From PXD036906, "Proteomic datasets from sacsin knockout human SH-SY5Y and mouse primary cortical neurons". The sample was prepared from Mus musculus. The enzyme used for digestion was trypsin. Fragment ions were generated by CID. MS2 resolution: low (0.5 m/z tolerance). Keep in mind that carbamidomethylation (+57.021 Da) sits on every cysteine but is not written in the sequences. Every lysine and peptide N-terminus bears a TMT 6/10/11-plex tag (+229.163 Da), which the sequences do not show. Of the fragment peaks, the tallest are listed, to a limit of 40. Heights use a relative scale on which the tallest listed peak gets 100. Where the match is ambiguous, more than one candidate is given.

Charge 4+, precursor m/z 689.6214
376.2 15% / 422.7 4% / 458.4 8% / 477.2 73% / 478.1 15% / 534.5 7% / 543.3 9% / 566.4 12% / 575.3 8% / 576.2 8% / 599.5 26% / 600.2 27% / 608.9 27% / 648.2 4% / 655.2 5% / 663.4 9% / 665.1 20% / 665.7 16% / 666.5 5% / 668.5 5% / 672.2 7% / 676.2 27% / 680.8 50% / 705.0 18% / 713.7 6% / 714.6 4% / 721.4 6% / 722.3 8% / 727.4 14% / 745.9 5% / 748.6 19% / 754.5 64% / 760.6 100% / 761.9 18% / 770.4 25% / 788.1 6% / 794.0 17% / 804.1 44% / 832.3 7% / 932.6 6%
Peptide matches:
  NQMQIASTLLNYGAETNTVTK	90%
Mods: only the fixed ones
Monoisotopic mass: 2754.4628 Da
Explained intensity: 36%
Backbone bonds with an ion: 9 of 20
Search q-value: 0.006
Source protein: Ankyrin-2 (Ank2, Q8C8R3)
Protein's organism: Mus musculus
Explained peaks: 376.2 -> y1, 477.2 -> y2, 478.1 -> y2 M+1, 575.3 -> a3 or y9++, 576.2 -> y3, 608.9 -> b9++, 665.7 -> b10++, 705.0 -> y11-H2O++, 722.3 -> b11++, 770.4 -> y12++, 804.1 -> b12++, 832.3 -> b13++, 932.6 -> b15++